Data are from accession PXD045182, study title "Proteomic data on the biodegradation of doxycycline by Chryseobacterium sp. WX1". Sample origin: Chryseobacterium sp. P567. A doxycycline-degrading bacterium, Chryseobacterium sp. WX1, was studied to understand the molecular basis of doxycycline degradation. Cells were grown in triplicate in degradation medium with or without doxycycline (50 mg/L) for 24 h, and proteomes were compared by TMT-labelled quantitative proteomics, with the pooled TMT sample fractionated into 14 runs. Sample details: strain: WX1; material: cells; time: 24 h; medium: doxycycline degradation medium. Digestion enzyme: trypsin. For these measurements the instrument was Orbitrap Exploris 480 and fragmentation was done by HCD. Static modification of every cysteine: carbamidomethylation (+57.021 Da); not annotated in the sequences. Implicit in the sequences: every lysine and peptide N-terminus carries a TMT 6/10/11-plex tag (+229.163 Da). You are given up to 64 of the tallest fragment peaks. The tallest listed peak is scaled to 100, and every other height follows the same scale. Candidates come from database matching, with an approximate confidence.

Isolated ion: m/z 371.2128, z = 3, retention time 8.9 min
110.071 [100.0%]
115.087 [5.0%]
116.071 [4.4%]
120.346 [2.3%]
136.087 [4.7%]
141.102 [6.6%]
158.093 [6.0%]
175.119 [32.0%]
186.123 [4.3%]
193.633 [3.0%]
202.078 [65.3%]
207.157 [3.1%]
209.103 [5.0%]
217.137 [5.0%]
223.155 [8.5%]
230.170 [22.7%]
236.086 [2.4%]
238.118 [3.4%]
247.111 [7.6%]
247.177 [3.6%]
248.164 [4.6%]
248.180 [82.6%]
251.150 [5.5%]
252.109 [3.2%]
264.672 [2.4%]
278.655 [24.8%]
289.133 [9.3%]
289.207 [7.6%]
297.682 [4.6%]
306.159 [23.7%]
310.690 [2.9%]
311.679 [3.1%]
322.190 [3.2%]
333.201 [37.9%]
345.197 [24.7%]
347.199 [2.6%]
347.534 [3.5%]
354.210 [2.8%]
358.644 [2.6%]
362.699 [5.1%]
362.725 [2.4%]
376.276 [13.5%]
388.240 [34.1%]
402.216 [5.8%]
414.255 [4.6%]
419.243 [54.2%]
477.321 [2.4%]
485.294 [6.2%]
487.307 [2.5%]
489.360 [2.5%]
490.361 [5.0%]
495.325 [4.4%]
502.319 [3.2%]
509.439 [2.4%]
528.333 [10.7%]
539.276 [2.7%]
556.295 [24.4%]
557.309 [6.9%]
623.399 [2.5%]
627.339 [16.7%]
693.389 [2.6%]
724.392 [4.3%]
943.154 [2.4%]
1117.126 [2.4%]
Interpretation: ASPAHIMR [0.99]
Mods: only the fixed ones
Elemental formula: C45[13C]4H83N14[15N]O12S
Precursor error: -0.5 ppm
Matched intensity: 49%
Cleavages seen: 6 of 7
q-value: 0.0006
Measured neutral mass: 1110.617 Da
Stretches of unproven order: A1-S2
Peak assignments: 175.119 -> y1; 306.159 -> y2; 419.243 -> y3; 278.655 -> y4²⁺; 627.339 -> y5; 724.392 -> y6; 362.699 -> y6²⁺; 388.240 -> b2; 485.294 -> b3; 693.389 -> b5; 347.199 -> b5²⁺; 158.093 -> y1-NH3; 289.133 -> y2-NH3; 402.216 -> y3-NH3; 539.276 -> y4-NH3; 209.103 -> internal AH; 223.155 -> internal HI-CO; 251.150 -> internal HI; 322.190 -> internal AHI; 110.071 -> imm(H); 230.170 -> whole tag